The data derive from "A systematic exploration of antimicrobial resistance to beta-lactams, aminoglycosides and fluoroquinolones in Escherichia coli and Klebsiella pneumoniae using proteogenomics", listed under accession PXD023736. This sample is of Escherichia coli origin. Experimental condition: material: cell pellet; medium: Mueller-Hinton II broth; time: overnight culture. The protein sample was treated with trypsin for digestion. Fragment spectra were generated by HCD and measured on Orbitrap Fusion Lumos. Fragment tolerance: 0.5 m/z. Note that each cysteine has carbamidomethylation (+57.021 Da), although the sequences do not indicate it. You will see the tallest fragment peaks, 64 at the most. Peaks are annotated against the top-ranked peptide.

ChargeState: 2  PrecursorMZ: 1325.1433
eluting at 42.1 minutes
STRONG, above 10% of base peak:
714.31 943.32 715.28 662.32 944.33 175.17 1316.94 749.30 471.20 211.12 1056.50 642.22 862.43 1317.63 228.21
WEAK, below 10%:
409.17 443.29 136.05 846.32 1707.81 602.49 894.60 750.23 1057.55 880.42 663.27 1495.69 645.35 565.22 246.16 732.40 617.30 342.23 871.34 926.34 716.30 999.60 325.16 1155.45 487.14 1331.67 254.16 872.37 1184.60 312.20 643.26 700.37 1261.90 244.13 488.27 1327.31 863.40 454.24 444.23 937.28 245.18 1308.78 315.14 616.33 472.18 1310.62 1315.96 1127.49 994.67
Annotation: 175.17 y1 +R, 246.16 y2 +A, 409.17 y3 +Y, 565.22 y5 +GV, 662.32 y6 +P, 749.30 y7 +S, 862.43 y8 +I, 999.60 y9 +H, 1184.60 y11 +QG, 1331.67 y12 +F, 228.21 b2 +AR, 342.23 b3 +N, 471.20 b4 +E, 714.31 b6 +QD, 943.32 b9 +GGD, 1155.45 b11 +LV, 894.60 b16++, 645.35 y6-NH3, 732.40 y7-NH3, 211.12 b2-NH3, 325.16 b3-NH3, 454.24 b4-NH3, 926.34 b9-NH3, 443.29 a4, 1127.49 a11, 1056.50 y10 or b10, 1316.94 precursor-NH3++, 136.05 immonium Y, 472.18 b4 M+1, 663.27 y6 M+1, 715.28 b6 M+1, 750.23 y7 M+1, 863.40 y8 M+1, 944.33 b9 M+1
Best candidate: ARNEQDGGDLVYFQGHISPGVYAR
Confidence: 99%
Elemental formula: C116H173N35O37 | Calculated monoisotopic mass: 2648.2732 Da | Bonds covered: 16 of 23 | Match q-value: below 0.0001 | Source protein: Pyruvate dehydrogenase E1 component (aceE, P0AFG9) | Protein positions: 128-151 | Residues whose order the peaks leave open: A1-R2, Q5-D6, G7-D9, L10-V11, Q14-G15, G20-V21